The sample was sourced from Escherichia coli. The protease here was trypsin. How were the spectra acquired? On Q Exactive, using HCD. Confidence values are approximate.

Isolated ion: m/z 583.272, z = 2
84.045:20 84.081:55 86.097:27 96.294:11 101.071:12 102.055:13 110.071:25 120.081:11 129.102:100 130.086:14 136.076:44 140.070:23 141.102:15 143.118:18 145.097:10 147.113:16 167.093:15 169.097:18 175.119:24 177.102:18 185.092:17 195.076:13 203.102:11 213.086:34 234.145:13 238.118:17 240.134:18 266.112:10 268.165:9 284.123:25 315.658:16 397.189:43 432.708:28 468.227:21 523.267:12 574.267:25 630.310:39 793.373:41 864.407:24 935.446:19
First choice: ETAAYGH[+57.0215]FGR
Conf.: more likely than not
Precursor neutral mass: 1164.529 Da
Ion assignments:
84.045 20 imm E-H2O
84.081 55 ?
86.097 27 ?
96.294 11 ?
101.071 12 ?
102.055 13 a1
110.071 25 imm H
120.081 11 imm F
129.102 100 ?
130.086 14 ?
136.076 44 imm Y
140.070 23 ?
141.102 15 ?
143.118 18 ?
145.097 10 ?
147.113 16 ?
167.093 15 ?
169.097 18 ?
175.119 24 y1
177.102 18 ?
185.092 17 ?
195.076 13 ?
203.102 11 a2
213.086 34 b2-H2O
234.145 13 ?
238.118 17 ?
240.134 18 ?
266.112 10 ?
268.165 9 ?
284.123 25 b3-H2O
315.658 16 y5^2
397.189 43 y6^2
432.708 28 y7^2
468.227 21 y8^2
523.267 12 ?
574.267 25 precursor-H2O^2
630.310 39 y5
793.373 41 y6
864.407 24 y7
935.446 19 y8